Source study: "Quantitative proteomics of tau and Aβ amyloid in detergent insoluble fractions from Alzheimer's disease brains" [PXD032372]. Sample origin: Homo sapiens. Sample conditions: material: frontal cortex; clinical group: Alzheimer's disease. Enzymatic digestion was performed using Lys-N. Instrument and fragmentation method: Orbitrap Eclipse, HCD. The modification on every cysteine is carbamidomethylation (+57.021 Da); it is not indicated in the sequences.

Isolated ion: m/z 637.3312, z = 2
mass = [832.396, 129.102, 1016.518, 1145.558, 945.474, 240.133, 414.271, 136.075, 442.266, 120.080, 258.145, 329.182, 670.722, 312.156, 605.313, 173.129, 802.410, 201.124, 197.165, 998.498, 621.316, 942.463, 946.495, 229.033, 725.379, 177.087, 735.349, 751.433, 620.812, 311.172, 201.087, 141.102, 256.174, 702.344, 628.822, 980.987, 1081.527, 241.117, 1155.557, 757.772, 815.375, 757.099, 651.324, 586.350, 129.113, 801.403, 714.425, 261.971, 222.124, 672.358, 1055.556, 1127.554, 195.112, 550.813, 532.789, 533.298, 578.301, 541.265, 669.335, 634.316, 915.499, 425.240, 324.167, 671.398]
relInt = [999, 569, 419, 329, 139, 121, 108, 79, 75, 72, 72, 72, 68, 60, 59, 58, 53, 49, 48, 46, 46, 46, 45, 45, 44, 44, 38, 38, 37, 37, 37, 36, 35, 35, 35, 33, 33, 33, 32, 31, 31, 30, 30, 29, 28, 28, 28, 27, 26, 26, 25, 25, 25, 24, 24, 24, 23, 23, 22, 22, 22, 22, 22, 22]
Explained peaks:
y5 735.349
y6 +P 832.396
y7 +I 945.474
y8 +A 1016.518
y9 +E 1145.558
b2 +KE 258.145
b3 +A 329.182
b4 +I 442.266
y6-NH3 815.375
y8-H2O 998.498
y9-H2O 1127.554
b2-H2O 240.133
b2-NH3 241.117
b3-H2O 311.172
b3-NH3 312.156
b4-NH3 425.240
a4 414.271
precursor-NH3^2 628.822
int. EA 201.087
int. PSRFY 651.324
Imm-F 120.080
Imm-R 129.113
Imm-Y 136.075
Peptide: KEAIPSRFYY (prob. 0.99)
Formula: C61H88N14O16
Precursor mass error: -1.9 ppm
Explained intensity: 60%
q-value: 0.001
Organism: Homo sapiens
Observed mass: 1272.648 Da
Stretches of unproven order: S6-Y10